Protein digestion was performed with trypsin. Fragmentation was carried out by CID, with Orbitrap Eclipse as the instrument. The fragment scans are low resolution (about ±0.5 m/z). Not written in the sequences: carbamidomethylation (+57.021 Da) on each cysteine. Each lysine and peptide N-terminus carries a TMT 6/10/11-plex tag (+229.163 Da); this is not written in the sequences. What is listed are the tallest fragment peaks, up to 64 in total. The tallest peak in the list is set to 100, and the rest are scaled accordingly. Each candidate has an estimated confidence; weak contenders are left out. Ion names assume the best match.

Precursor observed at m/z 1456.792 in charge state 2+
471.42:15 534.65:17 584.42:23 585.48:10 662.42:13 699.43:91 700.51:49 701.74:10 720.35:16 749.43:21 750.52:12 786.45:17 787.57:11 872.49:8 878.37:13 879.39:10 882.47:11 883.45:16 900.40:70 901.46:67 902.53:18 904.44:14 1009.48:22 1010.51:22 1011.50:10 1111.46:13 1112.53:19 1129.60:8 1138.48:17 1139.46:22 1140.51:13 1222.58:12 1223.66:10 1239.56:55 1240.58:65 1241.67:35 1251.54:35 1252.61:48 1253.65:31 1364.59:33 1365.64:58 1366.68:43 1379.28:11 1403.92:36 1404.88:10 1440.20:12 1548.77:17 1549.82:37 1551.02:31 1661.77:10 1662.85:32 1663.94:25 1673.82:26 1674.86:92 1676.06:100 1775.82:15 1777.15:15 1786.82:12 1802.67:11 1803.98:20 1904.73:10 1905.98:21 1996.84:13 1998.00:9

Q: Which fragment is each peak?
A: 471.42 b2, 584.42 b3, 585.48 b3 isotope, 662.42 y5, 699.43 b4, 700.51 b4 isotope, 749.43 y6, 750.52 y6 isotope, 786.45 b5, 787.57 b5 isotope, 872.49 a6, 878.37 y7, 882.47 b6-H2O, 883.45 b6-NH3, 900.40 b6, 1009.48 y8, 1111.46 b8, 1138.48 y9, 1222.58 b9-NH3, 1223.66 b9-NH3 isotope, 1239.56 b9, 1251.54 y10, 1364.59 y11, 1548.77 b12, 1661.77 b13, 1673.82 y14

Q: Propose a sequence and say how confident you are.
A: QLIDSNPNQPLVILEMESGASAK (confidence 99%)

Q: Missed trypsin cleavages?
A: None were missed.

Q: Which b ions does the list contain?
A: b2, b3, b4, b5, b6, b8, b9, b12 and b13.

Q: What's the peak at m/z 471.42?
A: m/z 471.42 corresponds to b2, i.e. the first 2 residues (QL), charge 1+.